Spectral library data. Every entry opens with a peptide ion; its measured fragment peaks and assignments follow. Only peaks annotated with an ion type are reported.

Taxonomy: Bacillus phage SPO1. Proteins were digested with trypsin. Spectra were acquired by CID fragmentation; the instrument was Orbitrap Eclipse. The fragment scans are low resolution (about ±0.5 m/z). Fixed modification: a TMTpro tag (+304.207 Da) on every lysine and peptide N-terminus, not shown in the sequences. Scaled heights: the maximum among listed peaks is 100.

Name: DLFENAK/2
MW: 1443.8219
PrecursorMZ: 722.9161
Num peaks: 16
420.1 90 b(1)
421.1 9 b(1) iso1
451.1 76 y(1)
522.1 30 y(2)
533.0 51 b(2)
636.1 72 y(3)
662.1 6 b(3)-18
680.2 55 b(3)
714.0 70 precursor-18(2+)
765.2 35 y(4)
766.2 10 y(4) iso1
809.1 97 b(4)
912.3 54 y(5)
923.2 32 b(5)
994.1 48 b(6)
1025.5 100 y(6)
Chance of being right: 0.99

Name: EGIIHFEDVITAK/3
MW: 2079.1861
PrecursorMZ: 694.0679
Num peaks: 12
427.7 11 b(5)(2+)
451.1 37 y(1)
452.1 7 y(1) iso1
522.1 28 y(2)
565.9 8 b(7)(2+)
623.3 100 y(3) or b(8)(2+)
672.6 75 b(9)(2+)
717.2 13 b(4)
729.3 65 b(10)(2+)
736.1 18 y(4)
780.0 16 b(11)(2+)
806.5 34 b(12)-18(2+)
Chance of being right: 0.99

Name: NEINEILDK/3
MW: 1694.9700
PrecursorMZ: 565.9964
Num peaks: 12
340.1 4 y(3)(2+)
396.6 3 y(4)(2+)
451.1 32 y(1)
452.7 22 b(5)(2+)
509.2 100 b(6)(2+)
547.9 6 b(2)
556.6 3 b(7)-18(2+)
623.2 15 b(8)(2+)
679.2 21 y(3)
680.1 3 y(3) iso1
904.1 10 b(5)
905.1 2 b(5) iso1
Chance of being right: 0.99

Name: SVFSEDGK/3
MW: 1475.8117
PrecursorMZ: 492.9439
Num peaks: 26
254.6 9 y(2)(2+)
312.2 36 y(3)(2+)
363.3 27 b(4)(2+)
376.7 24 y(4)(2+)
392.1 11 b(1)
418.8 100 b(5)-18(2+)
420.3 35 y(5)(2+)
427.7 64 b(5)(2+)
451.2 47 y(1)
452.2 8 y(1) iso1
463.2 6 a(2)
476.3 34 b(6)-18(2+)
485.2 33 b(6)(2+)
486.9 26 precursor-18(3+)
504.7 6 b(7)-18(2+)
508.1 95 y(2)
509.2 12 y(2) iso1
513.7 51 b(7)(2+)
605.1 18 y(3)-18
623.2 57 y(3)
624.2 12 y(3) iso1
638.1 66 b(3)
639.2 15 b(3) iso1
725.2 42 b(4)
726.3 10 b(4) iso1
854.4 20 b(5)
Chance of being right: 0.99

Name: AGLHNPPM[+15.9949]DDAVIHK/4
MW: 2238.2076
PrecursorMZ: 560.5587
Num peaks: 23
294.7 17 y(2)(2+)
342.2 27 b(4)(2+)
399.2 74 b(5)(2+)
436.1 20 y(5)(2+)
451.2 15 y(1)
481.5 59 y(10)(3+)
518.2 2 a(3)
519.7 14 y(11)(3+)
546.1 15 b(3)
547.2 3 b(3) iso1
551.3 11 y(7)(2+)
588.1 13 y(2)
673.4 16 y(9)(2+)
683.1 10 b(4)
684.6 17 b(10)(2+)
701.2 3 y(3)
720.3 10 b(11)(2+)
721.8 100 y(10)(2+)
769.8 28 b(12)(2+) or y(11)-18(2+)
778.7 9 y(11)(2+)
797.1 18 b(5)
798.2 6 b(5) iso1
826.3 19 b(13)(2+)
Chance of being right: 0.99